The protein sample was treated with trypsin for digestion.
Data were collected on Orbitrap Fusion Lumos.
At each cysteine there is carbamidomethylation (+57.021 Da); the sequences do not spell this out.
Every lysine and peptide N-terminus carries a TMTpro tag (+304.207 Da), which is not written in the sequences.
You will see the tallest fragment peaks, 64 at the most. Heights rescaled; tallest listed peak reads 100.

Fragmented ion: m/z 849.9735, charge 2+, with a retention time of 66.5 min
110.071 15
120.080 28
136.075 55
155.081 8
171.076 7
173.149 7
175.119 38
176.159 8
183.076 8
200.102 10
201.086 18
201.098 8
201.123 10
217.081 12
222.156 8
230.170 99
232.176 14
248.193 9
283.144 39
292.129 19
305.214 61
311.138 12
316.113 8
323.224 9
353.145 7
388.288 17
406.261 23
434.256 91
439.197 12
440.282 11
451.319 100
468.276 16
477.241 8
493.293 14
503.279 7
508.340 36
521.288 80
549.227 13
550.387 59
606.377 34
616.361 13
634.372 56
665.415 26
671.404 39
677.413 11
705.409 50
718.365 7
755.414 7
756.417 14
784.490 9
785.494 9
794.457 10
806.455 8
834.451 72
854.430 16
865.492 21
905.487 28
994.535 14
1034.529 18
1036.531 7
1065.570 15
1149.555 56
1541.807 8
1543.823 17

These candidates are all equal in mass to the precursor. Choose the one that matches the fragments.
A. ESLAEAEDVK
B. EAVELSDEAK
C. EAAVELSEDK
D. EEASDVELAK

Candidate A, ESLAEAEDVK. b and y ions matched to peaks: 15 for A, 2 for B, 2 for C and 2 for D.

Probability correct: 99%
Assignments:
451.319 y1
550.387 y2
665.415 y3
794.457 y4
865.492 y5
994.535 y6
1065.570 y7
434.256 b1
521.288 b2
634.372 b3
705.409 b4
834.451 b5
905.487 b6
1034.529 b7
1149.555 b8
503.279 b2-18
616.361 b3-18
406.261 a1
493.293 a2
606.377 a3
677.413 a4
806.455 a5
183.076 int(AE-18)
201.086 int(AE)
201.123 int(SL)
316.113 int(AED)
305.214 tag ion